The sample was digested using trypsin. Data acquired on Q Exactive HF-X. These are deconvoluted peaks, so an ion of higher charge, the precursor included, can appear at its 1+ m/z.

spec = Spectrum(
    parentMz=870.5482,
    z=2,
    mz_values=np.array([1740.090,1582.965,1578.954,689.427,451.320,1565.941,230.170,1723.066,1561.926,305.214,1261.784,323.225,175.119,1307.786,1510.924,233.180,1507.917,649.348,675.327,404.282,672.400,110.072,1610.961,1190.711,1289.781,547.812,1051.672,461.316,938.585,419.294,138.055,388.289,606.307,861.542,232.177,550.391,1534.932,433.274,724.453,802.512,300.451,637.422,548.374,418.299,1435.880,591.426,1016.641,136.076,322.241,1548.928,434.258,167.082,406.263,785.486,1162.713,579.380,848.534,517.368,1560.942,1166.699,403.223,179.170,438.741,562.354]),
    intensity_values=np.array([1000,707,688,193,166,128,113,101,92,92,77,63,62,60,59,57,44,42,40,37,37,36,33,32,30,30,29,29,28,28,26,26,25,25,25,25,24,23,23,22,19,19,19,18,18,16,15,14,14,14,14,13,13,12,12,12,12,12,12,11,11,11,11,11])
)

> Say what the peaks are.
451.320 [y1 +K[+304.2071]]; 550.391 [y2 +V]; 637.422 [y3 +S]; 724.453 [y4 +S]; 938.585 [y6 +TL]; 1051.672 [y7 +I]; 1166.699 [y8 +D]; 461.316 [b1 +[+304.2071]-R]; 689.427 [b3 +ID]; 802.512 [b4 +I]; 1016.641 [b6 +TL]; 1190.711 [b8 +SS]; 1289.781 [b9 +V]; 672.400 [b3-NH3]; 785.486 [b4-NH3]; 1162.713 [a8]; 1261.784 [a9]; 861.542 [precursor-H2O^2+]; 1740.090 [precursor]; 305.214 [cleaved tag]

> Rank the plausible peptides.
[+304.2071]-RIDITLSSVK[+304.2071] (firm)

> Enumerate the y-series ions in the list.
y1, y2, y3, y4, y6, y7 and y8.

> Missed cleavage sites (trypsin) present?
1 found, after R1.

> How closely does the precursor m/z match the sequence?
Calculated m/z 870.5474 implies an error of +0.9 ppm.

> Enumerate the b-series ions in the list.
b1, b3, b4, b6, b8 and b9.